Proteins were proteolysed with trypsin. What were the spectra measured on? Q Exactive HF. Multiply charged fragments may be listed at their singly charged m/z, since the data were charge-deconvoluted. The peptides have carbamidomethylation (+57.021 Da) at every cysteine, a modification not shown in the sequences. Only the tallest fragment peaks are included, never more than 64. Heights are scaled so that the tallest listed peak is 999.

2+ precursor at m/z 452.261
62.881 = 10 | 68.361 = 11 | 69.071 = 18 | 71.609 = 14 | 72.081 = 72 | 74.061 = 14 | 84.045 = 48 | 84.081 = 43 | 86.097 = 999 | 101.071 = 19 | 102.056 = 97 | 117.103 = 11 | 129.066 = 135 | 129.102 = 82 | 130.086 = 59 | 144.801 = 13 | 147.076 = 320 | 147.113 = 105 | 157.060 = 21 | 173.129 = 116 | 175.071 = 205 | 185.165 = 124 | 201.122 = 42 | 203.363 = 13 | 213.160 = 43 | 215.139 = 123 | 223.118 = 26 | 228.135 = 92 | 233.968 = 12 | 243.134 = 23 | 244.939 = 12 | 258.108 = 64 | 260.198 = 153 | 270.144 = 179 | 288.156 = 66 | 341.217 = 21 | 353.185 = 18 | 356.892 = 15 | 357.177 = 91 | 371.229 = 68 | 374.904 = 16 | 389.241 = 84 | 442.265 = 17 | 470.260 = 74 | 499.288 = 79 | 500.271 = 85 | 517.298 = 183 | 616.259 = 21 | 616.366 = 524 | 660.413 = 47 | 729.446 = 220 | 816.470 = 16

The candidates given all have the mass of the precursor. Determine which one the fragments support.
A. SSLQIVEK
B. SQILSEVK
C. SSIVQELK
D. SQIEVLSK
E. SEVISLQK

Choose C, SSIVQELK. Matched ions (b and y): 6 for A, 3 for B, 9 for C, 2 for D and 2 for E.

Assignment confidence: confident
Fragment matches: {"imm. V": 72.081, "imm. E-H2O": 84.045, "imm. K-NH3": 84.081, "imm. L/I": 86.097, "imm. Q": 101.071, "imm. E": 102.056, "y1-H2O": 129.102, "y1-NH3": 130.086, "a2": 147.076, "y1": 147.113, "b2-H2O": 157.060, "int(SI-CO)": 173.129, "b2": 175.071, "int(IV-CO)": 185.165, "int(SI)": 201.122, "int(IV)": 213.160, "int(EL-CO)": 215.139, "int(VQ)": 228.135, "int(EL)": 243.134, "int(QE)": 258.108, "y2": 260.198, "b3-H2O": 270.144, "b3": 288.156, "int(IVQ)": 341.217, "int(VQE)": 357.177, "y3-H2O": 371.229, "y3": 389.241, "int(IVQE)": 470.260, "y4-H2O": 499.288, "y4-NH3": 500.271, "y4": 517.298, "y5": 616.366, "y6": 729.446, "y7": 816.470}